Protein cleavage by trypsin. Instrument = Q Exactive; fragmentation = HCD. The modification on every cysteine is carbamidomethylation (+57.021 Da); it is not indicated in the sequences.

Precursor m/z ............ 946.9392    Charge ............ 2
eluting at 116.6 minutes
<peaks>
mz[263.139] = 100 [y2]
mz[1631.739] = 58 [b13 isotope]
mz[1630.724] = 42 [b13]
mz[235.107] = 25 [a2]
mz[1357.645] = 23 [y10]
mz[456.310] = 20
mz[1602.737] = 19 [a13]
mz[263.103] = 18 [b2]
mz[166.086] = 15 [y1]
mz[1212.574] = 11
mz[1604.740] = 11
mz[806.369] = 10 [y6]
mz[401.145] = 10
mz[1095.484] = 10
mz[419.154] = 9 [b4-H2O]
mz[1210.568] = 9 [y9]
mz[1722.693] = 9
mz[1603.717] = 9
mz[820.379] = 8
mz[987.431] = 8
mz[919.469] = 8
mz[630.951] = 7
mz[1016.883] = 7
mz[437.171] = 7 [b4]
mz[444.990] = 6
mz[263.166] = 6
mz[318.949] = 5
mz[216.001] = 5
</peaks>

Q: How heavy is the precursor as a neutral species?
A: Neutral mass = 2 × (m/z − 1.00728) = 1891.864 Da.

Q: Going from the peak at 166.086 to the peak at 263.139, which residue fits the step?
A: Gap 97.053: proline (P), residue mass 97.053.

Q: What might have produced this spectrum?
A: DFSSVFQYLREEEPF - 0.99

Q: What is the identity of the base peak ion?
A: The ion y2 accounts for m/z 263.139: the last 2 residues (PF), charge 1+.